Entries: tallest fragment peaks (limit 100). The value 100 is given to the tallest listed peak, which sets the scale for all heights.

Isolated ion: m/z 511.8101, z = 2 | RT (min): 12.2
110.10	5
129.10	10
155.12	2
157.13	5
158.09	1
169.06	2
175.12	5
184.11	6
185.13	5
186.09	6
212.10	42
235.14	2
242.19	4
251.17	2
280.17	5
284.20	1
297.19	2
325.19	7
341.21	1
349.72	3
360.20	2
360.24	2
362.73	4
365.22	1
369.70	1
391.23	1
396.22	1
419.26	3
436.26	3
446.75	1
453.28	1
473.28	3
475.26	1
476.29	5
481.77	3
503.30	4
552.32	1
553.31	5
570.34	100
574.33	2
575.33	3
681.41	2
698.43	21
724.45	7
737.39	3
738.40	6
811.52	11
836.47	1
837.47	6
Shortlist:
* [Delta:H(2)C(2)]-ANIKPLGQR	moderate, 75%
Neutral mass: 1021.606 Da
Peak annotations: y1-NH3 = 158.09; y1 = 175.12; a2 = 184.11; int GQ = 186.09; b2 = 212.10; int IK = 242.19; a3 = 297.19; b3 = 325.19; y6-NH3++ = 341.21; y6++ = 349.72; y3 = 360.20; int PLGQ = 396.22; b4-NH3 = 436.26; b4 = 453.28; y4 = 473.28; p-NH3++ = 503.30; y5-NH3 = 553.31; y5 = 570.34; y6-NH3 = 681.41; y6 = 698.43; y7 = 811.52

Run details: Biological source: Akkermansia muciniphila ATCC BAA-835. Sample conditions: strain: MucT (ATCC BAA-835); material: cells; medium: basal medium; treatment: vehicle control; time: 21 h. Enzyme: trypsin. Instrument: Orbitrap Exploris 480, HCD.